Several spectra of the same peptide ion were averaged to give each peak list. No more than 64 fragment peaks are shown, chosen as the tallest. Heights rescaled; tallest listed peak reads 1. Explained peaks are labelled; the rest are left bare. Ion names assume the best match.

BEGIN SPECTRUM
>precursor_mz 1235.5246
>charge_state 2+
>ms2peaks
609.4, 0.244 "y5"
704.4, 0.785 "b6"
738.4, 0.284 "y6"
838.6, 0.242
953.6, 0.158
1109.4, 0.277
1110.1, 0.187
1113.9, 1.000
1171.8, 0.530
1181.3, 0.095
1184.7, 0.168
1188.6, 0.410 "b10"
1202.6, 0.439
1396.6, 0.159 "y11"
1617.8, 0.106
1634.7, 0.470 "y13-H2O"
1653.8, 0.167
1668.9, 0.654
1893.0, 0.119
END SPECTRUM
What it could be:
  HSHINDNKQNSY(ph)DVEQGNYK (0.45)
  HSHINDNKQNS(ph)YDVEQGNYK (0.40)
  HS(ph)HINDNKQNSYDVEQGNYK (0.05)
Positional isomers that this scan does not fully resolve.

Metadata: The sample under study is from Plasmodium falciparum. Which fragmentation method? CID. Fragments were measured at unit resolution, so match them within 0.5 m/z.